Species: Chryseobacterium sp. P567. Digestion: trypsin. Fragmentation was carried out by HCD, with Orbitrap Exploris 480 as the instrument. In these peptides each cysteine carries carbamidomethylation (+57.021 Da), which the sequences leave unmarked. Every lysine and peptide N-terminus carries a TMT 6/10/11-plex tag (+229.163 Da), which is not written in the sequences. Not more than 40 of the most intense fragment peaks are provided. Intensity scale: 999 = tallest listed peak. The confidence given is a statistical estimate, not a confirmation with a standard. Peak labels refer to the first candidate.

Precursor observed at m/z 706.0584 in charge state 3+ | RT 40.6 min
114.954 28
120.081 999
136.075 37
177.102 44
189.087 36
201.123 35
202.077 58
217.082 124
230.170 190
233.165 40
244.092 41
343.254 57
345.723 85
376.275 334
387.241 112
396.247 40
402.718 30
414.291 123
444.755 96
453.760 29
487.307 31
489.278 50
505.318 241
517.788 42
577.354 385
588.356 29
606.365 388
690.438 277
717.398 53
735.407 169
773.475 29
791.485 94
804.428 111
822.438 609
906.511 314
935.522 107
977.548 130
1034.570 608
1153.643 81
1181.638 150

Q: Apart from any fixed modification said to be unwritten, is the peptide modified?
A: Nope.

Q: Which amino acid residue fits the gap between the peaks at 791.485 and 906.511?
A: The peaks are 115.026 apart, matching aspartate (D) with residue mass 115.027.

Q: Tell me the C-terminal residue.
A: Lysine [K].

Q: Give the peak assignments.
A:
376.275 → y_1
505.318 → y_2
606.365 → y_3
735.407 → y_4
822.438 → y_5
935.522 → y_6
343.254 → b_1
414.291 → b_2
577.354 → b_3
690.438 → b_4
791.485 → b_5
906.511 → b_6
977.548 → b_7
1034.570 → b_8
1181.638 → b_9
487.307 → y_2-H2O
588.356 → y_3-H2O
717.398 → y_4-H2O
804.428 → y_5-H2O
402.718 → y_5-H2O 2+
773.475 → b_5-H2O
1153.643 → a_9
189.087 → internal TD-CO
201.123 → internal IS
217.082 → internal TD
244.092 → internal DAG
120.081 → Imm-F
136.075 → Imm-Y
230.170 → tag ion

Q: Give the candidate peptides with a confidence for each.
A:
- LAYITDAGFISETEK: 99%

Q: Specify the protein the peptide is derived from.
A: MBL fold metallo-hydrolase (EG352_21405, A0AAD0Z0Q2, Chryseobacterium indologenes), residues 166 to 180; it is shared, with other genes numbering 2.

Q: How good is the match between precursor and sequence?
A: Against the calculated m/z of 706.0575, the error is +1.3 ppm.

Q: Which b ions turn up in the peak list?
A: b1, b2, b3, b4, b5, b6, b7, b8 and b9.